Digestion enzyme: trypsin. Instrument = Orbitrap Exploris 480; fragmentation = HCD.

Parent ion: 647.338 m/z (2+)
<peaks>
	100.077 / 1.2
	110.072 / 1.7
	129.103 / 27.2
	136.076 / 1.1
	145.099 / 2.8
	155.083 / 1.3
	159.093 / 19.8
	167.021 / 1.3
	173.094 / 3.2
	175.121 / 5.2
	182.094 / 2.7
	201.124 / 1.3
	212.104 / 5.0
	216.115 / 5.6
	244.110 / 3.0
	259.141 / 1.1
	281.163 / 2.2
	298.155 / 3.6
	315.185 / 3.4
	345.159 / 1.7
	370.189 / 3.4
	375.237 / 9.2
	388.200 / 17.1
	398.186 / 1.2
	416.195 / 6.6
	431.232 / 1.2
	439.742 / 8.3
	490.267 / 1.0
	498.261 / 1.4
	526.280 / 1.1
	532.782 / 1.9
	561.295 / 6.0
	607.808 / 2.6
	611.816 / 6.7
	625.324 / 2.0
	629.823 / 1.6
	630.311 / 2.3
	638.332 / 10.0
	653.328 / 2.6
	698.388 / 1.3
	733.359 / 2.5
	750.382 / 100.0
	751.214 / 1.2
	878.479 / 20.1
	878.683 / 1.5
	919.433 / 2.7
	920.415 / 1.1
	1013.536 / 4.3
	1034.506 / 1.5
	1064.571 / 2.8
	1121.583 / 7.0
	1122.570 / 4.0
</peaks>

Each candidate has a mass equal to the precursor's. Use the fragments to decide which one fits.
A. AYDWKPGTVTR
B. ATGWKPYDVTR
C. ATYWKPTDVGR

Candidate B.

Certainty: 0.99
Ion assignments: imm Y (136.08) | a2 (145.10) | b2-H2O (155.08) | imm W (159.09) | b2 (173.09) | y1 (175.12) | internal VT (201.12) | b3-H2O (212.10) | internal GW-CO (216.12) | internal GW (244.11) | y2-NH3 (259.14) | internal WK (315.19) | internal TGW (345.16) | y3 (375.24) | a4 (388.20) | b4-H2O (398.19) | b4 (416.20) | y7-NH3^2 (431.23) | y7^2 (439.74) | y4 (490.27) | b5-H2O (526.28) | y8^2 (532.78) | y9^2 (561.30) | y10^2 (611.82) | parent-H2O^2 (638.33) | y5 (653.33) | y6-NH3 (733.36) | y6 (750.38) | y7 (878.48) | b8 (919.43) | y8 (1064.57) | y9 (1121.58)